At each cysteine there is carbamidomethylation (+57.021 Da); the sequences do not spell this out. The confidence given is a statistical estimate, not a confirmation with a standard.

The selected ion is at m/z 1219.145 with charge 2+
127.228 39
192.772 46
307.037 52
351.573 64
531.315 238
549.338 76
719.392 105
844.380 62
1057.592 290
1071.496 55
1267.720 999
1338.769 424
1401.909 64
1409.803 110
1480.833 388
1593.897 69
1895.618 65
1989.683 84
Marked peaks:
531.315  y5
719.392  y7
1057.592  y11
1267.720  y13
1338.769  y14
1409.803  y15
1480.833  y16
1593.897  y17
844.380  b9
549.338  int. PLPVAA
Suggested sequence: GVSASDPTEIAAAPLPVAASTPVSTK - good, 90%
Matched intensity: 85% | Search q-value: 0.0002 | From protein: Uncharacterized protein LOC113503913 isoform X1 (LOC113503913, A0A7E5WM65) | Residues: 1965-1990 | Neutral mass: 2436.275 Da | Order not fixed by the main ion series: G1-E9, P14-L15, P16-A19, S20-T21, P22-K26

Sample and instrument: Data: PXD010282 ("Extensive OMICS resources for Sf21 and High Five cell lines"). Species in the dataset: Spodoptera frugiperda and Trichoplusia ni. Experimental condition: strain: High Five; material: cells; extract: tryptic peptides, high pH reversed-phase prefractionated; method: MaxQuant Andromeda peak list, HCD FTMS. Proteins were cut into peptides with trypsin. Processing: isotope clusters collapsed and converted to charge 1; other peaks left as measured.